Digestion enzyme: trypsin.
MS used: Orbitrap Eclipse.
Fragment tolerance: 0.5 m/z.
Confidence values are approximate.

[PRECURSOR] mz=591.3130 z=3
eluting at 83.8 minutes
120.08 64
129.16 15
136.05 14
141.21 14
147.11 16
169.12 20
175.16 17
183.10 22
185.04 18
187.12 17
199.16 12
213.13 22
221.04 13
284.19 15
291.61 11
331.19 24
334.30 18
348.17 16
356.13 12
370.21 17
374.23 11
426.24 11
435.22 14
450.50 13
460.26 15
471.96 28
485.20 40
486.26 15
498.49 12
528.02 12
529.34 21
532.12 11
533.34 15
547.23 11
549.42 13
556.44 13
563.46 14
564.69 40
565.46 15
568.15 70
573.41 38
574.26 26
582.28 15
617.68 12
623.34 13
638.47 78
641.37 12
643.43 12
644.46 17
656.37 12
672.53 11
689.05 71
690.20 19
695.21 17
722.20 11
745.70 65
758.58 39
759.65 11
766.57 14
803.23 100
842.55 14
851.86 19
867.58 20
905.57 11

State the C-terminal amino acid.
K, lysine.

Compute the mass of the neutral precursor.
With 1.00728 as the proton mass, (m/z − 1.00728) × 3 = 1770.917 Da.

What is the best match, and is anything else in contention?
- DPSGQPLATFNAIELAK (99%)

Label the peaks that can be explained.
Imm-F at 120.08; y1-H2O at 129.16; y1 at 147.11; b2 at 213.13; y3 at 331.19; y4 at 460.26; b5 at 485.20; b5 M+1 at 486.26; b11++ at 564.69; y5 at 573.41; b6 at 582.28; y6 at 644.46; y7 at 758.58; y7 M+1 at 759.65; y8 at 905.57